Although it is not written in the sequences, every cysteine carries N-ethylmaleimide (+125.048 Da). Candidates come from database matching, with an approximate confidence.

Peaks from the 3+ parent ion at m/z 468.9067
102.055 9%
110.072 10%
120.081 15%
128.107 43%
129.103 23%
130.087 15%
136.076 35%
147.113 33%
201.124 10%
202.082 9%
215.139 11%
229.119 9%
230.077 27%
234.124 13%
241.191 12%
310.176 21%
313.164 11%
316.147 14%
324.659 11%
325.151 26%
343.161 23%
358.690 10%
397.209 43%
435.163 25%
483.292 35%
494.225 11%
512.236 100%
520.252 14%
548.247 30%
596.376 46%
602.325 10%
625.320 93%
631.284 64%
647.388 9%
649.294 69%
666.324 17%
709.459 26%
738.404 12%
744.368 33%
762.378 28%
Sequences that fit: {"EGEHITILDSYK": "secure, 99%"}
Modified residues: none | Precursor error: +3.6 ppm | Matched intensity: 59% | Protein match: Peptide-N(4)-(N-acetyl-beta-glucosaminyl)asparagine amidase (Pngl, Q7KRR5) | Position in protein: 496-507
Annotation: 102.055 a(1), 110.072 immonium H, 129.103 y(1)-H2O, 130.087 y(1)-NH3, 136.076 immonium Y, 147.113 y(1), 201.124 int(LD-CO), 215.139 int(IT), 229.119 int(LD), 310.176 y(2), 313.164 y(5)²⁺, 325.151 b(6)-H2O²⁺, 397.209 y(3), 435.163 b(4)-H2O, 494.225 y(4)-H2O, 512.236 y(4), 548.247 b(5)-H2O, 625.320 y(5), 649.294 b(6)-H2O, 738.404 y(6), 762.378 b(7)-H2O

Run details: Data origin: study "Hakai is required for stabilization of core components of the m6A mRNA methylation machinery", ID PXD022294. The sample material stems from Drosophila melanogaster. Sample conditions: strain: S2R+; material: cells; silac mix: Hakai knockdown (heavy) vs lacZ control knockdown (light), forward. Proteins were cut into peptides with trypsin. Which instrument and fragmentation? Q Exactive Plus and HCD.